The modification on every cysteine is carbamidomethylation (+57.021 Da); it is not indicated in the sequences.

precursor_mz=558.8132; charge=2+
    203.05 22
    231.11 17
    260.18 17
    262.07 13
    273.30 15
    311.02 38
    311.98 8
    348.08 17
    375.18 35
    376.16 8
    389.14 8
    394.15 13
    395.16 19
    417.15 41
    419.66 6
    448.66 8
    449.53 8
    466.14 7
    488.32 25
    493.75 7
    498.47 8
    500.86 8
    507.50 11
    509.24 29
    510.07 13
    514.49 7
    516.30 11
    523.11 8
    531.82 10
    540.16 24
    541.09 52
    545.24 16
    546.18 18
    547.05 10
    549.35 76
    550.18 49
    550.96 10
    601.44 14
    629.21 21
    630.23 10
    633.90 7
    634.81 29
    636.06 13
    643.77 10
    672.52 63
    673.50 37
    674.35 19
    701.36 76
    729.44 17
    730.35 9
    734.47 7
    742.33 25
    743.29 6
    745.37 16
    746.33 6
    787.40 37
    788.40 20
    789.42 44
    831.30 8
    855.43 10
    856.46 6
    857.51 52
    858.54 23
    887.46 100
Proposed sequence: VCQQLIISR, probability 0.99
PTMs: only the fixed ones
Chemical formula: C47H85N15O14S
Explained intensity: 24%
Source protein: 26S proteasome non-ATPase regulatory subunit 1 homolog (CHLRE_17g727950v5, A0A2K3CQS9)
Organism: Chlamydomonas reinhardtii
Observed mass: 1115.612 Da
Peaks accounted for:
260.18: b2
262.07: y2
375.18: y3
376.16: y3 13C
488.32: y4
509.24: y8^2+
516.30: b4
601.44: y5
629.21: b5
630.23: b5 13C
729.44: y6
730.35: y6 13C
742.33: b6
743.29: b6 13C
855.43: b7
856.46: b7 13C
857.51: y7
858.54: y7 13C

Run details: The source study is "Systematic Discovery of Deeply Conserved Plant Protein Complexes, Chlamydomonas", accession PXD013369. Species of origin: Chlamydomonas reinhardtii. Sample details: run type: fraction series; strain: UTEX 2337 (cell wall-less); material: whole cells; extract: nuclear extract (CelLytic PN kit); method: size exclusion fractionation (BioSep-SEC-s4000), Orbitrap Fusion; fraction: 14. Protein digestion was performed with trypsin. Fragment masses are of low resolution, good to about 0.5 m/z.